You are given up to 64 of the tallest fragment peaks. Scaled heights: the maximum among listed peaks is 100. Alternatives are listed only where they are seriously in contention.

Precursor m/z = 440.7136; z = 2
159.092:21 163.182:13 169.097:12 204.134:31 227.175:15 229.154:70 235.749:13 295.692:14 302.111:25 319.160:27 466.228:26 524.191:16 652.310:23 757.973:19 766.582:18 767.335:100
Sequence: IDWFDGK [99%]
Modifications: none; Formula: C42H57N9O12; Calculated mass: 879.4127 Da; Precursor mass error: -0.0 ppm; Bonds covered: 5 of 6; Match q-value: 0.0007; Peptide ends: one end was not made by the enzyme; Residues the ladder does not order: G6-K7
Peak annotations:
159.092 21 Imm-W
163.182 13 ?
169.097 12 ?
204.134 31 y2+
227.175 15 ?
229.154 70 ?
235.749 13 ?
295.692 14 ?
302.111 25 internal-DW
319.160 27 y3+
466.228 26 y4+
524.191 16 ?
652.310 23 y5+
757.973 19 ?
766.582 18 ?
767.335 100 y6+

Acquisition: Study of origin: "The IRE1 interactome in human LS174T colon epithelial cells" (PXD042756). The sample comes from Homo sapiens. Cleavage enzyme: trypsin. Acquisition was done on Q Exactive. Fragment m/z values are singly charged equivalents where a charge could be assigned, and as recorded otherwise.